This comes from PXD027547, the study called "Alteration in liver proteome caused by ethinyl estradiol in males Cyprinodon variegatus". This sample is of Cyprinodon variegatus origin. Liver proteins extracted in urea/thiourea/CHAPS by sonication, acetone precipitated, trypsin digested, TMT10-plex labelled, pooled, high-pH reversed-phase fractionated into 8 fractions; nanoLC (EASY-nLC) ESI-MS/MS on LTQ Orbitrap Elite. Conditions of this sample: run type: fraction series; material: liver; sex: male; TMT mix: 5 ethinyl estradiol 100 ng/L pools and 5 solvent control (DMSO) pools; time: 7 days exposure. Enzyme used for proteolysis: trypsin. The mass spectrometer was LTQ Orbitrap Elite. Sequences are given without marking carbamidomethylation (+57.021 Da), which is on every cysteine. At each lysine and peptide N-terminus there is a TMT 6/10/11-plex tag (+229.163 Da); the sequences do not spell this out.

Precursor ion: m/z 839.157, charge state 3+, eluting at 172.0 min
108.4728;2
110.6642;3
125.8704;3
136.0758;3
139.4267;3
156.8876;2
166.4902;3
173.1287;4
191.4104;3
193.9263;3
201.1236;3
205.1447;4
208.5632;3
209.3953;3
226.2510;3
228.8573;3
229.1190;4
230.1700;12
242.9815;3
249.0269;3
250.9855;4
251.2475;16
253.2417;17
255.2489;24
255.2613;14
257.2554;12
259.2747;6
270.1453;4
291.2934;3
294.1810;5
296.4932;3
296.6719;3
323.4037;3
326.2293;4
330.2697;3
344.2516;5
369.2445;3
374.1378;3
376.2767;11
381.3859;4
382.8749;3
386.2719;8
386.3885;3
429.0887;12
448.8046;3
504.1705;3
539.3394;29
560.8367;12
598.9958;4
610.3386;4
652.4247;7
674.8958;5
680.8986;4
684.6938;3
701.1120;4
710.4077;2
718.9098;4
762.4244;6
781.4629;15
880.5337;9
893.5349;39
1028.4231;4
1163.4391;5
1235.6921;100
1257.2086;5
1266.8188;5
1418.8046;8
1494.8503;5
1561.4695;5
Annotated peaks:
y_1	376.2767
y_2	539.3394
y_3	652.4247
y_4	781.4629
y_5	880.5337
b_1	386.2719
b_6	893.5349
b_8++	560.8367
b_9	1235.6921
b_10++	674.8958
internal LS-CO	173.1287
internal LS	201.1236
internal DI	229.1190
internal PPV	294.1810
imm Y	136.0758
intact tag	230.1700
Call: RPPVVDINDLSSLVEIYK, probability 99%
Mods: only the fixed ones | Formula: C109[13C]8H193N25[15N]2O33 | Precursor neutral mass: 2514.449 Da | Termini: one end was not made by the enzyme